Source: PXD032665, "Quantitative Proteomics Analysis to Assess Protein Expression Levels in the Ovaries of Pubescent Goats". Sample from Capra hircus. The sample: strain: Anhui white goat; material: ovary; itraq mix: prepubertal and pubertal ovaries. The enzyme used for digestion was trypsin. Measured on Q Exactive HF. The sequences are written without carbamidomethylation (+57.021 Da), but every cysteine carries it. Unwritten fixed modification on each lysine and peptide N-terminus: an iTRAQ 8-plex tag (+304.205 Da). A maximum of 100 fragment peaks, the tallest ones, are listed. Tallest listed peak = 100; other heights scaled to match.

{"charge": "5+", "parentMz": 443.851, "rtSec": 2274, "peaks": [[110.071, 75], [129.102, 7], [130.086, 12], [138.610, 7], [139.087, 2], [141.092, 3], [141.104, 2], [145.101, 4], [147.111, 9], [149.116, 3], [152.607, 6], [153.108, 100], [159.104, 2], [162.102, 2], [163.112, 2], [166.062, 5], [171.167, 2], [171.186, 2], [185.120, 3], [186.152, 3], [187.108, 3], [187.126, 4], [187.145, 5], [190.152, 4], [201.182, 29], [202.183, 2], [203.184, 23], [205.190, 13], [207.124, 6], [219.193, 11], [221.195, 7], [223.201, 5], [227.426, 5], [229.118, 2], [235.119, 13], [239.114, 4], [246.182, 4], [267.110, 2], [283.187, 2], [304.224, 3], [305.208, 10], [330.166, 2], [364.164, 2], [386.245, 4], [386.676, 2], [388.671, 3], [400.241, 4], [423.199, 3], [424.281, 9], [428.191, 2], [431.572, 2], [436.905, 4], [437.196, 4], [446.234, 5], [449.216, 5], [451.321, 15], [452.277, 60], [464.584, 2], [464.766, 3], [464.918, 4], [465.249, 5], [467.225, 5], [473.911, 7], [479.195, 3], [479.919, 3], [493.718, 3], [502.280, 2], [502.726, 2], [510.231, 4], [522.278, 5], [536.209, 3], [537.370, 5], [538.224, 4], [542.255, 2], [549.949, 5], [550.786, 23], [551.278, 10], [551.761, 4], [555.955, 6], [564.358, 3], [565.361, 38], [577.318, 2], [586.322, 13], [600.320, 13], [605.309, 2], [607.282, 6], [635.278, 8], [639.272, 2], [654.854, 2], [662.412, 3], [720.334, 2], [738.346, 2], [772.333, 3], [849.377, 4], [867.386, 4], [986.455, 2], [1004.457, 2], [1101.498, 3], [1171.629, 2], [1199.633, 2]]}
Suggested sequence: FIPHEN[+0.9840]GVHTIDVK, highly likely, 95%
Elemental formula: C87[13C]14H159N25[15N]2O28
Share of listed intensity explained: 38%
Precursor neutral mass: 2214.219 Da
Assigned peaks:
Imm-H: 110.07
TID internal: 330.17
b4²⁺: 400.24
a1: 424.28
b9³⁺: 446.23
y1: 451.32
b1: 452.28
b5²⁺: 464.77
HTID internal: 467.23
b10³⁺: 479.92
b6²⁺: 522.28
PHEN[+0.9840]G internal: 536.21
a2: 537.37
b7²⁺: 550.79
b12³⁺: 555.96
b2: 565.36
b8²⁺: 600.32
PHEN[+0.9840]GV internal: 635.28
b3: 662.41
b8: 1199.63